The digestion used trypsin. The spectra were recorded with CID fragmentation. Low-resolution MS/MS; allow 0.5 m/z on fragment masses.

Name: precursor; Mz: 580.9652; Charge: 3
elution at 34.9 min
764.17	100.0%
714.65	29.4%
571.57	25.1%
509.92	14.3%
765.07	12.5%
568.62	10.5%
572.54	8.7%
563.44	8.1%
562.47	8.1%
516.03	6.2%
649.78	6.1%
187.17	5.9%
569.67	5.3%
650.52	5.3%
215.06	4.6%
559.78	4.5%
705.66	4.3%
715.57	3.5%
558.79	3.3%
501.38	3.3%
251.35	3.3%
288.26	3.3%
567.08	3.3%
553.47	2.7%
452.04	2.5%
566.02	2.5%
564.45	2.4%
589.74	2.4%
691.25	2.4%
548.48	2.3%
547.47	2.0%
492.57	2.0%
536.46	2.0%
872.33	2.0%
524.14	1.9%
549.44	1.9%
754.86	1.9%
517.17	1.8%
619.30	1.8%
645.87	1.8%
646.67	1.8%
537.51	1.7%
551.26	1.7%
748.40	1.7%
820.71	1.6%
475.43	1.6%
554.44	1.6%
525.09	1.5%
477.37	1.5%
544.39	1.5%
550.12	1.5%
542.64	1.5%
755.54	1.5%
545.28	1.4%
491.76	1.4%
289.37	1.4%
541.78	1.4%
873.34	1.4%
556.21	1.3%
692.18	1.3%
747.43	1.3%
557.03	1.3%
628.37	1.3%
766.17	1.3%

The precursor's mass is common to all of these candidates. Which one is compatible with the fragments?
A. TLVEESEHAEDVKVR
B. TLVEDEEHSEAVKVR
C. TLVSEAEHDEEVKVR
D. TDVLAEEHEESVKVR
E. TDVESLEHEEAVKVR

Answer: A (TLVEESEHAEDVKVR).

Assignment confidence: firm
Peaks accounted for: {"187.17": "a2", "215.06": "b2", "251.35": "y4^2", "501.38": "y4", "509.92": "y13^3", "563.44": "b10^2", "649.78": "y11^2", "714.65": "y12^2", "764.17": "y13^2"}